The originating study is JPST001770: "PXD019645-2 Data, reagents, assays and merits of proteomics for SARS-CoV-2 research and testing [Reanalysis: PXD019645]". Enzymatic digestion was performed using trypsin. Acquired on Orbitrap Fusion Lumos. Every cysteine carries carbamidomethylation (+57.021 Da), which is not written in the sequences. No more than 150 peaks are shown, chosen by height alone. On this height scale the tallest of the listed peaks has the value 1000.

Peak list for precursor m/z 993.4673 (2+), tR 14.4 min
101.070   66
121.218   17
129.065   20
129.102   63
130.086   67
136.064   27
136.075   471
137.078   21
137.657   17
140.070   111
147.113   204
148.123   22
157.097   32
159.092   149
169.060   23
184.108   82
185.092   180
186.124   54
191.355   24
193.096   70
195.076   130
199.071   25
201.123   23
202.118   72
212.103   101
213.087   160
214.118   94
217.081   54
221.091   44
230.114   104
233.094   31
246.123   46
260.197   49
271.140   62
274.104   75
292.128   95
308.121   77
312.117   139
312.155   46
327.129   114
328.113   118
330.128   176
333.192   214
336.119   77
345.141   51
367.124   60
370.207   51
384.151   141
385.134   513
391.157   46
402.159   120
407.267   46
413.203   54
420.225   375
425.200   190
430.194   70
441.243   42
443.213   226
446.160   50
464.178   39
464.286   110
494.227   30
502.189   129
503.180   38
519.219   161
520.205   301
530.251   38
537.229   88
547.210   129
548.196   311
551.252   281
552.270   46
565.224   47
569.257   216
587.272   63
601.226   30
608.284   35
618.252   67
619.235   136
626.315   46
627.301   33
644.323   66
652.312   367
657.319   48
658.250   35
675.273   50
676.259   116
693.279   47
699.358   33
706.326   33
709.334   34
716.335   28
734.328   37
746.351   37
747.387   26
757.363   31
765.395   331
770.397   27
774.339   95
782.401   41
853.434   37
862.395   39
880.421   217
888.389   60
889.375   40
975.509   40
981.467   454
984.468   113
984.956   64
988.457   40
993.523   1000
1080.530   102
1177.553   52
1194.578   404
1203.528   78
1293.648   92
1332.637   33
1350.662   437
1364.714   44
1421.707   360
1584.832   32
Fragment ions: 147.113 y1+, 333.192 y2+, 420.225 y3+, 652.312 y5+, 765.395 y6+, 880.421 y7+, 981.467 y8+, 1080.530 y9+, 1194.578 y10+, 1293.648 y11+, 1350.662 y12+, 1421.707 y13+, 230.114 b2+, 345.141 b3+, 402.159 b4+, 565.224 b5+, 693.279 b7+, 129.102 y1-H2O+, 130.086 y1-NH3+, 747.387 y6-H2O+, 1177.553 y10-NH3+, 212.103 b2-H2O+, 213.087 b2-NH3+, 327.129 b3-H2O+, 328.113 b3-NH3+, 384.151 b4-H2O+, 385.134 b4-NH3+, 547.210 b5-H2O+, 548.196 b5-NH3+, 618.252 b6-H2O+, 619.235 b6-NH3+, 675.273 b7-H2O+, 676.259 b7-NH3+, 774.339 b8-H2O+, 888.389 b9-H2O+, 889.375 b9-NH3+, 1203.528 b12-H2O+, 101.070 a1+, 202.118 a2+, 537.229 a5+, 984.468 precursor-H2O++, 984.956 precursor-NH3++, 129.065 int(AG), 157.097 int(GV), 186.124 int(VN-CO), 193.096 int(GY-CO), 199.071 int(TD-H2O), 201.123 int(VT), 214.118 int(VN), 217.081 int(TD), 221.091 int(GY), 233.094 int(TM), 271.140 int(GVN), 274.104 int(TDG), 292.128 int(GYA), 336.119 int(DGY), 370.207 int(GVNV), 430.194 int(NVTD), 136.075 Y immonium, 159.092 W immonium, 137.078 Y immonium isotope
Proposed peptide: QTDGYAGVNVTDLTMSWK - 0.99
Chemical formula: C86H132N22O30S | Precursor error: +0.0 ppm | Share of listed intensity explained: 61% | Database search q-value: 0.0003 | Neutral mass: 1984.920 Da | Stretches of unproven order: Q1-T2, T14-M15